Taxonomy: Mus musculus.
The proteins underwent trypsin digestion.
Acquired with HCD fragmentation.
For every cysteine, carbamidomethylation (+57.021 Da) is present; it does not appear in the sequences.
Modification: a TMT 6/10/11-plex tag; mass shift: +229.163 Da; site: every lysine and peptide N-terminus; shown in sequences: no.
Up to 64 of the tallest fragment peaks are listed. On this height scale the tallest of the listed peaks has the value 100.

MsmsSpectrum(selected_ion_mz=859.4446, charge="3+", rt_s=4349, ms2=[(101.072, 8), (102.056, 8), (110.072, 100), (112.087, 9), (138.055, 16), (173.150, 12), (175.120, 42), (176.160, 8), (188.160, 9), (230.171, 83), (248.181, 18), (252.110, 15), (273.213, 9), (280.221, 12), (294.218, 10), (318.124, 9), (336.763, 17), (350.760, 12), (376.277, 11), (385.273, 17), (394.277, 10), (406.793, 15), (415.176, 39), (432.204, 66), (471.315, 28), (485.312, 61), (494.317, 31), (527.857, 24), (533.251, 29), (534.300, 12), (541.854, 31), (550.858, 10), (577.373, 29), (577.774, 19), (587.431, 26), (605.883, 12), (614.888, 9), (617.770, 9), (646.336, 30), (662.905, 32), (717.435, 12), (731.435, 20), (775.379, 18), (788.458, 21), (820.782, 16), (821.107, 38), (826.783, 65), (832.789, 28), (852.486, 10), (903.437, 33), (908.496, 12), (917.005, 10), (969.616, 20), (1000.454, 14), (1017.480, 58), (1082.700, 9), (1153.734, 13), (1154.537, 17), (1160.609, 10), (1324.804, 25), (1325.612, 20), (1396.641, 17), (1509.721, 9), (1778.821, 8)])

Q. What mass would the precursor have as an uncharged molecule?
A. Evaluating 3 × (m/z − 1.00728) gives 2575.312 Da.

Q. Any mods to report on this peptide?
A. Yes, as follows: phosphorylation on S3.

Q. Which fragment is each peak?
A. y1 +R 175.12, y3 +PC 432.20, y4 +T 533.25, y5 +L 646.34, y6 +E 775.38, y7 +Q 903.44, y8 +N 1017.48, y9 +H 1154.54, y9^2 577.77, y11 +GN 1325.61, y12 +A 1396.64, y13 +L 1509.72, b1 +K 587.43, b1^2 294.22, b2^2 +L 350.76, b5^2 +S(ph)AE 534.30, y2-NH3 318.12, y3-NH3 415.18, y8-NH3 1000.45, y16-H3PO4 1778.82, b3-H3PO4^2 385.27, b5-H3PO4 969.62, b5-H3PO4^2 485.31, b6-H3PO4 1082.70, b6-H3PO4^2 541.85, b7-H3PO4 1153.73, b7-H3PO4^2 577.37, b8-H3PO4^2 605.88, b9-H3PO4 1324.80, b9-H3PO4^2 662.91, b10-H3PO4^2 731.44, b11-H3PO4^2 788.46, b12-H3PO4^2 852.49, b13-H3PO4^2 917.01, prec-H3PO4^3 826.78, internal NH 252.11, imm. Q 101.07, imm. E 102.06, imm. H 110.07, imm. R-NH3 112.09, tag ion 230.17

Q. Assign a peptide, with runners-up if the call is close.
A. KLS(ph)AELAGNHNQELTPCR, probability 99%

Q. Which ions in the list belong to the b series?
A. b1, b2 and b5.